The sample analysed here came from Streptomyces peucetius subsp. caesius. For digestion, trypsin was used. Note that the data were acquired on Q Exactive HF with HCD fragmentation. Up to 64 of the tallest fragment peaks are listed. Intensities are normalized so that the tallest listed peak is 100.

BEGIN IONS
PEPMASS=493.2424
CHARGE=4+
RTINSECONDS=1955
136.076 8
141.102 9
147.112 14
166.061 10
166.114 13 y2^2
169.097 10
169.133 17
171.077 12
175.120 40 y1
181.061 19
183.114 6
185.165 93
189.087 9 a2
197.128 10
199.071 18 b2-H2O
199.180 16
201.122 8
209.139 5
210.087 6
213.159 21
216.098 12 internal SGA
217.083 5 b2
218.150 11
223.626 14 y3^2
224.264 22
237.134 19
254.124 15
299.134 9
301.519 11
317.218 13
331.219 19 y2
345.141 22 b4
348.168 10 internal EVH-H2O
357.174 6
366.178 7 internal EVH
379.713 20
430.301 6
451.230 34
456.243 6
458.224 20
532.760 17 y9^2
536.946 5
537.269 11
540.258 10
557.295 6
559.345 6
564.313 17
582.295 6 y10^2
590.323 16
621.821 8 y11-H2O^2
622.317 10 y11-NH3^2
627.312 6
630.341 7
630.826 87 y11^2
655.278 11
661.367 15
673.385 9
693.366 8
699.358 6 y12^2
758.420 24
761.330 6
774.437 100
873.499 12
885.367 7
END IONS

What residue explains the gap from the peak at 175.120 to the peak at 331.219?
Measured gap 156.099 versus residue mass 156.101: a match to arginine (R).

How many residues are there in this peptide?
Residue count: 18.

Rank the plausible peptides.
ESGAEVHPVTLTGMDDRR
P(correct): 99%
Other contenders: none close
Probable co-eluting peptide: LVTNELVAK, 2+, precursor 493.80. Ions: y1 147.112, b2 213.159, y2 218.150, y3 317.218, y4 430.301, b5 557.295, y5 559.345, y6 673.385, y7 774.437, y8 873.499